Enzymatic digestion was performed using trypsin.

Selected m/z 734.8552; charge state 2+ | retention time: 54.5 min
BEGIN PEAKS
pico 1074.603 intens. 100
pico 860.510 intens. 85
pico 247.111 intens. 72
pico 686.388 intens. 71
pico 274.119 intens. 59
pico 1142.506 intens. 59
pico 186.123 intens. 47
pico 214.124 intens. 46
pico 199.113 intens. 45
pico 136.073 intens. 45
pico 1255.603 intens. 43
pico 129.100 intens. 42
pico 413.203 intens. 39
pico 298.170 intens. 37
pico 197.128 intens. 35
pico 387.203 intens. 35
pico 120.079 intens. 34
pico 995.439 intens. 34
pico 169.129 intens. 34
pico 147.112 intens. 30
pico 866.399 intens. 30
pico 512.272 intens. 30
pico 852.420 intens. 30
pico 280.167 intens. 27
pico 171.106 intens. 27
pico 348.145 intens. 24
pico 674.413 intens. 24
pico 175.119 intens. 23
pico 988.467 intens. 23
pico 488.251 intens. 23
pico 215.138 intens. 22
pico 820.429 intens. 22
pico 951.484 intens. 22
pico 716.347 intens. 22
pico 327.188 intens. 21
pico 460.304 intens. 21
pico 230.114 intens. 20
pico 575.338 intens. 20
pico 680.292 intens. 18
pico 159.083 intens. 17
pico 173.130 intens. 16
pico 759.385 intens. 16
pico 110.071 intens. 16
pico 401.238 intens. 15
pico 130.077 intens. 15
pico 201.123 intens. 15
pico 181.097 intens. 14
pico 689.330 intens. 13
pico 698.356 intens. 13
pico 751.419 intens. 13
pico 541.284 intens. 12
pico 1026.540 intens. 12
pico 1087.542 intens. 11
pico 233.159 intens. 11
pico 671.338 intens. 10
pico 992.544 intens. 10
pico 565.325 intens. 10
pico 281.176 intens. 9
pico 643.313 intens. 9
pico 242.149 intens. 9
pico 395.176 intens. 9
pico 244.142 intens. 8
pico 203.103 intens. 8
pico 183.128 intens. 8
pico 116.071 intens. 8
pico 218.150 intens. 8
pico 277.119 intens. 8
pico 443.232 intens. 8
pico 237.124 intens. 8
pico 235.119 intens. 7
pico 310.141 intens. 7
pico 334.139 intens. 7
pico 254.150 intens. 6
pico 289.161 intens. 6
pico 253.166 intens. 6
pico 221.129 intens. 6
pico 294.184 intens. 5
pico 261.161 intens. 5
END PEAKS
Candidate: NVLFESVFDENR
Probability: 0.99
Next best: none close
Mods: none | Precursor error: -2.4 ppm | Matched intensity: 16% | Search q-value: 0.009 | Measured neutral mass: 1467.696 Da | Residues the ladder does not order: N1-V2, S6-V7, F8-E10
Peak identities: 175.119 (y1), 289.161 (y2), 680.292 (y5), 866.399 (y7), 995.439 (y8), 1142.506 (y9), 1255.603 (y10), 186.123 (a2), 120.079 (imm(F))